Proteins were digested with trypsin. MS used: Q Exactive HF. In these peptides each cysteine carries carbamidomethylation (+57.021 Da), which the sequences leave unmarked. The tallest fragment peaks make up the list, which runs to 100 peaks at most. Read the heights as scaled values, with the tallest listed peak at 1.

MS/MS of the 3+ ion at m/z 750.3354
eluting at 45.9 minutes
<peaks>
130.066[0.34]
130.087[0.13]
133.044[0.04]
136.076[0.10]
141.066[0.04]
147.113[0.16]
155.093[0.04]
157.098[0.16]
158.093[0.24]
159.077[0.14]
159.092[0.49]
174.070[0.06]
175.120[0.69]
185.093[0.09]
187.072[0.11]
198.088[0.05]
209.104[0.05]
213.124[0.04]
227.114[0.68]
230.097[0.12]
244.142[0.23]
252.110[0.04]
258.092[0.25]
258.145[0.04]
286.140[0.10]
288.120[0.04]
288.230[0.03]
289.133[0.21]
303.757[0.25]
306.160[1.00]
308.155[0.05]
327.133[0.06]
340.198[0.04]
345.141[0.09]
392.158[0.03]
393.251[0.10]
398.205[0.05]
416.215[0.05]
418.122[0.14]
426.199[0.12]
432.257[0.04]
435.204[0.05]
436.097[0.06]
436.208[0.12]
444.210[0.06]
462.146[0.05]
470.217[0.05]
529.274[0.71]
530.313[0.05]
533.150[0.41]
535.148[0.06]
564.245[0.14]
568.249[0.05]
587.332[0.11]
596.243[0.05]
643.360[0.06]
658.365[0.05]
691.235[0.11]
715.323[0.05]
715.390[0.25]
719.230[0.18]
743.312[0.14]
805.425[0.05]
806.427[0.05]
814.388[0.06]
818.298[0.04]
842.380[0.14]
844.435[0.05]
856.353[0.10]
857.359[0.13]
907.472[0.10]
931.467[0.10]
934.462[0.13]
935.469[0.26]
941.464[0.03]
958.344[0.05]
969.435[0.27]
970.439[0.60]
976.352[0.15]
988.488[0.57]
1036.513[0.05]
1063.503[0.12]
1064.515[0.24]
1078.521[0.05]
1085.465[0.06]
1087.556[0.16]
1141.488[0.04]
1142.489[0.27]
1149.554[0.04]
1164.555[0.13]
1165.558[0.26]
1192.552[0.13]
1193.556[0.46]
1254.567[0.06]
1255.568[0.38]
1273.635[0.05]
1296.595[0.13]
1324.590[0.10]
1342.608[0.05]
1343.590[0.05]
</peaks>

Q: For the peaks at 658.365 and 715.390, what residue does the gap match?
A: The two peaks differ by 57.025; this matches glycine (G), residue mass 57.021.

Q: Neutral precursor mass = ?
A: A neutral mass of 2247.984 Da follows from (m/z − 1.00728) × 3.

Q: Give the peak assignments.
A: y1+ 147.113, y3+ 393.251, y4+ 530.313, y5+ 587.332, y6+ 658.365, y7+ 715.390, y8+ 844.435, y9+ 931.467, y10+ 988.488, y11+ 1087.556, y12+ 1273.635, b2+ 157.098, b3+ 258.145, b5+ 444.210, b9+ 976.352, y1-NH3+ 130.087, b5-H2O+ 426.199, b9-H2O+ 958.344, a5+ 416.215, Imm-C(cam) 133.044, Imm-W 159.092

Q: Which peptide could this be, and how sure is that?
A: VGTGEPCCDWVGSEGAGHFVK 99%
Likely interfering peptide: SRLGDLYEEEMR (2+), giving y1+ 175.120, b2+ 244.142, y2+ 306.160, y3+ 435.204, b5+ 529.274, y4+ 564.245, b7+ 805.425, y6+ 856.353, b8+ 934.462, y7+ 969.435, b9+ 1063.503, y9+ 1141.488, b10+ 1192.552, y10+ 1254.567